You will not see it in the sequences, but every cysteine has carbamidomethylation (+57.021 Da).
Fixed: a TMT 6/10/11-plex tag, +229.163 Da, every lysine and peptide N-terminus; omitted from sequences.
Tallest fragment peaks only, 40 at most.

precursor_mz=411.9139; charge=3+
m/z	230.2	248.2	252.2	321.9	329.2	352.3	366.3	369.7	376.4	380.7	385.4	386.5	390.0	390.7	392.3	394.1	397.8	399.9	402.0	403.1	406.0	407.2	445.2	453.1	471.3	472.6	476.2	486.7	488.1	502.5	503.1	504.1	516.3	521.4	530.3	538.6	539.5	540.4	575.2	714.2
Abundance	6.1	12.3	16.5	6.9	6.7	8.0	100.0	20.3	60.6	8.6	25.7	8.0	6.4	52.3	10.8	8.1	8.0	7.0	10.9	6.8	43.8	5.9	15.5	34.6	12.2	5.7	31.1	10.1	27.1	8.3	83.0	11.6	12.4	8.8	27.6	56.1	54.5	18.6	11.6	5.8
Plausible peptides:
#1 VFVRPGSSR | secure, 99%
Intensity explained: 39%; Protein match: YLP motif-containing protein 1 (Ylpm1, D3YWX2); Observed mass: 1232.720 Da
Ions assigned:
ion	m/z
b4^2	366.3
y5	503.1
y8^2	453.1
b2	476.2
b8^2	530.3
y5^2	252.2
y5 isotope	504.1
b3	575.2
b7^2	486.7
b8-H2O^2	521.4
b1	329.2

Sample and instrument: The sample was sourced from Mus musculus. Protein digestion was performed with trypsin. These are CID spectra. Expect fragment mass errors of up to 0.5 m/z.